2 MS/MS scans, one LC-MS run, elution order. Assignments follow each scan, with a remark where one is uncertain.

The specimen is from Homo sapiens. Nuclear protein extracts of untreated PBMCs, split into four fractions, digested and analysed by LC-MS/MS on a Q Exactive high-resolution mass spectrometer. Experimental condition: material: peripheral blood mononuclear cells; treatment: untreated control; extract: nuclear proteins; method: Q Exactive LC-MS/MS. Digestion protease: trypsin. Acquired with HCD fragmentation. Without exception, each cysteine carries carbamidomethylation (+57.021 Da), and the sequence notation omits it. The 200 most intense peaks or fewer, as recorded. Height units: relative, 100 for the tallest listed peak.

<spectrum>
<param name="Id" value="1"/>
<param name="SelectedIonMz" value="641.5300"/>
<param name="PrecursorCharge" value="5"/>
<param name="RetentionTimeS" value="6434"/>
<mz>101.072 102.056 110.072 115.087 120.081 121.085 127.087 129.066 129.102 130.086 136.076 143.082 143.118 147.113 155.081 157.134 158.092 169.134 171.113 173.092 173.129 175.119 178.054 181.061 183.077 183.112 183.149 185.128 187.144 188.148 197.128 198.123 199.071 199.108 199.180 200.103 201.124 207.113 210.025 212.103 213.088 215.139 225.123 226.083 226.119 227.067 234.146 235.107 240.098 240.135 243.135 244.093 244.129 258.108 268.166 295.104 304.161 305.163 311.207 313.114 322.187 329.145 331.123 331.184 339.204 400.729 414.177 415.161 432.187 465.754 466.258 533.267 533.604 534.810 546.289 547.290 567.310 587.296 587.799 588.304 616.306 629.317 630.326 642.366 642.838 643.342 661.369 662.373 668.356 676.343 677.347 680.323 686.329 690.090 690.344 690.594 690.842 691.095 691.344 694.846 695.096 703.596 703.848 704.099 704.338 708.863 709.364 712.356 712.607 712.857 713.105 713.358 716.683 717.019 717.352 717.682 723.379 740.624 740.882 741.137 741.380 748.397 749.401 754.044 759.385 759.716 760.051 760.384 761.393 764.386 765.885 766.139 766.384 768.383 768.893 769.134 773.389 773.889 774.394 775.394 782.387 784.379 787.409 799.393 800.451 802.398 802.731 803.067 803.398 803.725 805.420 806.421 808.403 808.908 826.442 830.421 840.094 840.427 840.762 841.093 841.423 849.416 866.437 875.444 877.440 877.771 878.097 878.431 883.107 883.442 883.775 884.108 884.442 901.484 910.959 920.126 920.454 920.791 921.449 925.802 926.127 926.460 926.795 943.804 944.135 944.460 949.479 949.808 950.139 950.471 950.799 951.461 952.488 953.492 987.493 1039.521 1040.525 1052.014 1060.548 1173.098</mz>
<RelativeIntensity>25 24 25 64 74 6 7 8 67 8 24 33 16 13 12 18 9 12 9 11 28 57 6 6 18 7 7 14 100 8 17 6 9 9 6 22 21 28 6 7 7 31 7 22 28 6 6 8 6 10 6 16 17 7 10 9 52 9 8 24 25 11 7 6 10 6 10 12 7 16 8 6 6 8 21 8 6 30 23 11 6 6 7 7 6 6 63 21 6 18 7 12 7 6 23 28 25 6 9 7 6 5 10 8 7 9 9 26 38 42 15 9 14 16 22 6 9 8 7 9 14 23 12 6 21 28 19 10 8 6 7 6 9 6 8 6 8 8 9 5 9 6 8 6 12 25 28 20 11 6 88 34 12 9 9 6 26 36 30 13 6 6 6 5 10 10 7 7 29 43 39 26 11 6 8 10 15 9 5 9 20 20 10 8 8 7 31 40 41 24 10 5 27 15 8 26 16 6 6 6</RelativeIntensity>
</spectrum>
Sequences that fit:
- AATLAQELEKFNRDQKADQDRLDLEER via the M+1 peak, fairly high
Modifications: none
Protein match: Structural maintenance of chromosomes protein 1A (SMC1A, Q14683)
Position in protein: 386-412
Precursor neutral mass: 3202.614 Da (M+1 peak)
Assigned peaks:
m/z 120.081: immonium F
m/z 115.087: a2
m/z 175.119: y1
m/z 304.161: y2
m/z 883.442: y21+++ isotope
m/z 950.139: y23+++ 2nd isotope
m/z 949.808: y23+++ isotope
m/z 883.775: y21+++ 2nd isotope
m/z 840.427: y20+++ isotope
m/z 143.082: b2
m/z 949.479: y23+++
m/z 587.296: y9++
m/z 840.762: y20+++ 2nd isotope
m/z 883.107: y21+++
m/z 226.119: b3-H2O
m/z 759.716: y18+++ isotope
m/z 802.731: y19+++ isotope
m/z 884.108: y21+++ 3rd isotope
m/z 840.094: y20+++
m/z 101.072: immonium Q
m/z 802.398: y19+++
m/z 102.056: immonium E
m/z 950.471: y23+++ 3rd isotope
m/z 587.799: y9++ isotope
m/z 717.352: y17+++ 2nd isotope
m/z 759.385: y18+++
m/z 546.289: y4
m/z 803.067: y19+++ 2nd isotope
m/z 760.051: y18+++ 2nd isotope
m/z 244.129: b3
m/z 465.754: y7++
m/z 717.019: y17+++ isotope
m/z 716.683: y17+++
m/z 841.093: y20+++ 3rd isotope
m/z 808.403: y13++
m/z 680.323: y11++
m/z 803.398: y19+++ 3rd isotope
m/z 329.145: int(AQE)
m/z 588.304: y9++ 2nd isotope
m/z 760.384: y18+++ 3rd isotope
m/z 339.204: b4-H2O
m/z 774.394: y6
m/z 305.163: y2 isotope
m/z 925.802: y22+++
m/z 808.908: y13++ isotope
m/z 158.092: y1-NH3
m/z 547.290: y4 isotope
m/z 466.258: y7++ isotope
m/z 121.085: immonium F isotope
m/z 717.682: y17+++ 3rd isotope
m/z 799.393: y13-H2O++
m/z 775.394: y6 isotope

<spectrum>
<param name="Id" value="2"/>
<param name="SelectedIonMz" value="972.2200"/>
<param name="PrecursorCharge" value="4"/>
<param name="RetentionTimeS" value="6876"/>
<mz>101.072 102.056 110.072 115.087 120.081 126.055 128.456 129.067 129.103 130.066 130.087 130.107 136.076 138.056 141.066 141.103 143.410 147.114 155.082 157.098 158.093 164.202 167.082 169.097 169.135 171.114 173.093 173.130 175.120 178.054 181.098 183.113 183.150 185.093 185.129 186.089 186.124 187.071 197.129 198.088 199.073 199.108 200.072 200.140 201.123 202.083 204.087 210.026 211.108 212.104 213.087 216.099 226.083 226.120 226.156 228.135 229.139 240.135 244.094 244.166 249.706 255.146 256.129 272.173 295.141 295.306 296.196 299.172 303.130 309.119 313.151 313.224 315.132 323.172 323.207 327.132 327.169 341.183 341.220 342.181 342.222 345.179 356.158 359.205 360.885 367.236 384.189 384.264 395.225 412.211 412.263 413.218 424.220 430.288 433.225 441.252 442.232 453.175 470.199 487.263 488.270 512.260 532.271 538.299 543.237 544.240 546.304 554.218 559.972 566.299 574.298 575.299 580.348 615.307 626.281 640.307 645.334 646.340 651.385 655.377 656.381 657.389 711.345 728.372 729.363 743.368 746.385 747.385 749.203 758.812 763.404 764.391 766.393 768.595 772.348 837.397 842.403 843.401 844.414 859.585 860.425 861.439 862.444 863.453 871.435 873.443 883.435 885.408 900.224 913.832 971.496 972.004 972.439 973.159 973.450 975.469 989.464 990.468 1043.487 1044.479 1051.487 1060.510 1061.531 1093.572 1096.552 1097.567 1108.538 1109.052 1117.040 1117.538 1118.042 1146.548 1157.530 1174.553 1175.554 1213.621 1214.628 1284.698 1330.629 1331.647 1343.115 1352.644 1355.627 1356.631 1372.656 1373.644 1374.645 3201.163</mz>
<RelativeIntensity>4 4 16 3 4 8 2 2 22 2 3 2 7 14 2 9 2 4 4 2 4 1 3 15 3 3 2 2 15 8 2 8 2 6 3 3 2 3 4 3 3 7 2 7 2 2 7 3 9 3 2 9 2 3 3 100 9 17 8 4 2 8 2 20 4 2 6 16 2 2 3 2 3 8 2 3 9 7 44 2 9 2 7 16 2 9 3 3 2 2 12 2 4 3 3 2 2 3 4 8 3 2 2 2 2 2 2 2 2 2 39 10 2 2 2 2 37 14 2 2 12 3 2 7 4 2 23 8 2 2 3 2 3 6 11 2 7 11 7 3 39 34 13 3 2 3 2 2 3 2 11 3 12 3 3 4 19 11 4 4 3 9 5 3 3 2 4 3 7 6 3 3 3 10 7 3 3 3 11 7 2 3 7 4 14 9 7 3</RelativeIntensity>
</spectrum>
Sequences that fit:
- LNLAPAATTSNEPSGNNPPTHLSLDPTNAENTASQSPR via the M+1 peak, very low
- LNLAPAATTSNEPSGNN[+0.9840]PPTHLSLDPTNAENTASQSPR, very low
- LNLAPAATTSNEPSGN[+0.9840]NPPTHLSLDPTNAENTASQSPR, very low
- LNLAPAATTSN[+0.9840]EPSGNNPPTHLSLDPTNAENTASQSPR, very low
Protein match: Death domain-associated protein 6 (DAXX, Q9UER7)
Position in protein: 143-180
Precursor neutral mass: 3884.851 Da (M+1 peak)
Assigned peaks (best match):
m/z 228.135: b2
m/z 341.220: b3
m/z 860.425: y8
m/z 574.298: y5
m/z 645.334: y6
m/z 746.385: y7
m/z 272.173: y2
m/z 989.464: y9
m/z 240.135: int(APA)
m/z 110.072: immonium H
m/z 359.205: y3
m/z 299.172: int(NLA)
m/z 175.120: y1
m/z 169.097: int(AP)
m/z 646.340: y6 isotope
m/z 1372.656: y13
m/z 412.263: b4
m/z 843.401: y8-NH3
m/z 990.468: y9 isotope
m/z 575.299: y5 isotope
m/z 1174.553: y11
m/z 342.222: b3 isotope
m/z 141.103: int(AP-CO)
m/z 229.139: b2 isotope
m/z 216.099: int(TN)
m/z 211.108: b2-NH3
m/z 1060.510: y10
m/z 183.113: int(LS-H2O)
m/z 255.146: y2-NH3
m/z 487.263: y4
m/z 323.172: y6++
m/z 747.385: y7 isotope
m/z 244.094: int(NE)
m/z 842.403: y8-H2O
m/z 199.108: int(PT)
m/z 1175.554: y11 isotope
m/z 200.140: a2
m/z 356.158: int(PSGN)
m/z 341.183: int(PAAT)
m/z 1117.040: y21++
m/z 728.372: y7-H2O
m/z 1355.627: y13-NH3
m/z 1117.538: y21++ isotope
m/z 185.093: int(PS)
m/z 102.056: immonium E
m/z 101.072: immonium Q
m/z 729.363: y7-NH3
m/z 470.199: int(PSGNN)
m/z 1043.487: y10-NH3
m/z 158.093: y1-NH3
m/z 1108.538: y21-NH3++
m/z 295.141: int(PTN-H2O)
m/z 1356.631: y13-NH3 isotope
m/z 155.082: int(AT-H2O)
m/z 315.132: int(NAE)
m/z 384.189: int(PTNA)
m/z 198.088: int(TN-H2O)
m/z 313.151: int(PTN)
m/z 488.270: y4 isotope
m/z 171.114: int(PT-CO)
m/z 185.129: int(LA)
m/z 186.089: int(NA)
m/z 1118.042: y21++ 2nd isotope
m/z 384.264: a4
m/z 212.104: int(NP)
m/z 1157.530: y11-NH3
m/z 167.082: int(PS-H2O)
m/z 433.225: int(PPTH)
m/z 1343.115: y26-NH3++
m/z 173.130: int(LS-CO)
m/z 157.098: int(PS-CO)
m/z 395.225: b4-NH3
m/z 313.224: a3
m/z 181.098: int(PT-H2O)
m/z 651.385: b7
m/z 580.348: b6
m/z 342.181: y3-NH3
m/z 201.123: int(LS)
m/z 323.207: b3-H2O
m/z 226.083: int(NE-H2O)
m/z 213.087: int(DP)
m/z 546.304: int(PPTHL)
m/z 173.093: int(AT)
m/z 303.130: int(TSN)
m/z 202.083: int(SN)
m/z 345.179: int(AATT)
m/z 442.232: int(PAATT)